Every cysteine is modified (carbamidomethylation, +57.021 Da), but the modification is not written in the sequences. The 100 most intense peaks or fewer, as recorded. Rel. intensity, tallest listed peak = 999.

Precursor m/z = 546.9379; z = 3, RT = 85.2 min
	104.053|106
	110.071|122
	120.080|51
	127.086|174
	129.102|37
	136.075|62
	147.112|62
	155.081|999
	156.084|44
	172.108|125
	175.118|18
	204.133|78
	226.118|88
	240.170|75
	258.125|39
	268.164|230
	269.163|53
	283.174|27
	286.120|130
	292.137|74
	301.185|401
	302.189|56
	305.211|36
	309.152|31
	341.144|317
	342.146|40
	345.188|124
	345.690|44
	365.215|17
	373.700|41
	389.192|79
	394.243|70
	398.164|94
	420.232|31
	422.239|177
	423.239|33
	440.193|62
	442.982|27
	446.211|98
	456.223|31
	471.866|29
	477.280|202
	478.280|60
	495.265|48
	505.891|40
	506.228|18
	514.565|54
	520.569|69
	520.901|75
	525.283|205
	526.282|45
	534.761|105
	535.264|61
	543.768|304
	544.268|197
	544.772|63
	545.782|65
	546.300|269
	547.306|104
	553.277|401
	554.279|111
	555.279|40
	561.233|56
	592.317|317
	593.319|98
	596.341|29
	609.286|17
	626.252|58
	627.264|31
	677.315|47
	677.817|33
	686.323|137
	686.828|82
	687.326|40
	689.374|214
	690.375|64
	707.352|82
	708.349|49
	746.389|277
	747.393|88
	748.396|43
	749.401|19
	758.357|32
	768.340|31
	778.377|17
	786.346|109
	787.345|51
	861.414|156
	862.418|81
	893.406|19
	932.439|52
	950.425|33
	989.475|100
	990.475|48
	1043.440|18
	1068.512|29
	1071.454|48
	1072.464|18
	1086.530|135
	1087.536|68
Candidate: PGLPGMPGADGPPGHPGK
Confidence: confident
Mods: none | Elemental formula: C72H111N21O21S | Calculated mass: 1637.7984 Da | Explained intensity: 79% | Bonds covered: 15 of 17 | From protein: Collagen alpha-1(V) chain (COL5A1, P20908) | Position in protein: 750-767 | Neutral mass: 1637.792 Da | Stretches of unproven order: P1-G2, G14-H15
Annotated peaks:
ion	m/z
y1	147.112
y2	204.133
y3	301.185
y5	495.265
y6	592.317
y7	689.374
y7++	345.188
y8	746.389
y8++	373.700
y9	861.414
y11	989.475
y12	1086.530
y12++	543.768
y13++	609.286
y15++	686.323
b2	155.081
b3	268.164
b4	365.215
b5	422.239
b6	553.277
b8	707.352
b10	893.406
y1-H2O	129.102
y3-H2O	283.174
y4-H2O	420.232
y12-H2O	1068.512
y12-H2O++	534.761
y15-H2O++	677.315
a2	127.086
a3	240.170
a5	394.243
a6	525.283
internal PGA	226.118
internal PGM	286.120
internal PGH	292.137
internal GPPG	309.152
internal PGAD	341.144
internal PPGH	389.192
internal PGADG	398.164
internal PGMPG	440.193
internal PGHPG	446.211
imm(M)	104.053
imm(H)	110.071
b2 iso1	156.084
y3 iso1	302.189
internal PGAD iso1	342.146
y7++ iso1	345.690
b5 iso1	423.239
a6 iso1	526.282
y12-H2O++ iso1	535.264
y12++ iso1	544.268
y12++ iso2	544.772
b6 iso1	554.279
b6 iso2	555.279
y6 iso1	593.319
y15-H2O++ iso1	677.817
y15++ iso1	686.828
y15++ iso2	687.326
y7 iso1	690.375
b8 iso1	708.349
y8 iso1	747.393
y8 iso2	748.396
y8 iso3	749.401
y9 iso1	862.418
y11 iso1	990.475
y12 iso1	1087.536

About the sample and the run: The sample was obtained from Homo sapiens. Experimental condition: material: cultured cells; method: SILAC triplex (light, medium, heavy), Q Exactive HCD DDA; mixed cell types: embryonic stem cells, embryonic stem cell-derived MSC, bone marrow-derived MSC; extract: nuclear protein fraction; fraction: 10. Protease used: trypsin. MS2 fragmentation method: HCD.